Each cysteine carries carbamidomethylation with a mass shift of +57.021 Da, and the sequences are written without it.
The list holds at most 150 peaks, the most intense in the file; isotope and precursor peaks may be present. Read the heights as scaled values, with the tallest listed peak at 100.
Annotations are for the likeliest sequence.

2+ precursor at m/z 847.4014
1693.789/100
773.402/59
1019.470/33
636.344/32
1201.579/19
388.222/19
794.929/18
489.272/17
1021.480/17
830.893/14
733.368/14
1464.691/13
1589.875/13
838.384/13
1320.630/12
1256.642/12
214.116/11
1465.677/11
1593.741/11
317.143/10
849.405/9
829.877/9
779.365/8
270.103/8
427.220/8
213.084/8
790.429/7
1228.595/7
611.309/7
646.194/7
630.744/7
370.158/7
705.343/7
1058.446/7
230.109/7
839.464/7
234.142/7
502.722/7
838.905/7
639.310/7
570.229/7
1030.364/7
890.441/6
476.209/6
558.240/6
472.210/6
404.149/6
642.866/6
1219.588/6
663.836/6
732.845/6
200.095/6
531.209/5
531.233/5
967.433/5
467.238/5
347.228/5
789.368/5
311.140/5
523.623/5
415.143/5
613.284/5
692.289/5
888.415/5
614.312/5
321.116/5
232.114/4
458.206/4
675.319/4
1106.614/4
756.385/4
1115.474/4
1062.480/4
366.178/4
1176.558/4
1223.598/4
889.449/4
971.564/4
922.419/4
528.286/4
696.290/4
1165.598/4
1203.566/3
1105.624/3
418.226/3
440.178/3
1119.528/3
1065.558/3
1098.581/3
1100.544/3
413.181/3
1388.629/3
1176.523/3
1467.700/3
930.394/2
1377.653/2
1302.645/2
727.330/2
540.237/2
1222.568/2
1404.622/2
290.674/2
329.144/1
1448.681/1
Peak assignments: b2-NH3 213.084, b2 230.109, b3 317.143, y3 388.222, y4 489.272, b6-H2O 558.240, y5 636.344, b7 675.319, y13^2 732.845, y6-NH3 756.385, y6 773.402, p-H2O^2 838.384, y7 888.415, y8 1019.470, b10 1058.446, y9-H2O 1100.544, y10-H2O 1201.579, y10 1219.588, y11-H2O 1302.645, y11 1320.630, y12 1377.653, b13-NH3 1388.629, y13 1464.691, p 1693.789
Top hit: TQSGTTVMDHFTVNR (prob. 99%)
Mods: none
Elemental formula: C70H112N22O25S
Monoisotopic mass: 1692.7890 Da
Error: -0.4 ppm
Bonds covered: 10 of 14
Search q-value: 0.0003
Source protein: Alpha-2-macroglobulin-like protein 1 (A2ml1, Q3UU35)
Protein positions: 201-215
Protein's organism: Mus musculus
Observed mass: 1692.788 Da
Residues the ladder does not order: T1-Q2, T6-V7, V13-R15

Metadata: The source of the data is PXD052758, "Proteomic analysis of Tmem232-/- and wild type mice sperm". Sample organism: Mus musculus. Experimental condition: material: sperm from caudal epididymis; time: 8 weeks old; multiplexed genotypes: Tmem232 knockout and wild type. Digested with trypsin. Data acquired on timsTOF Pro. The software merged each recognised isotope cluster into one peak at charge 1.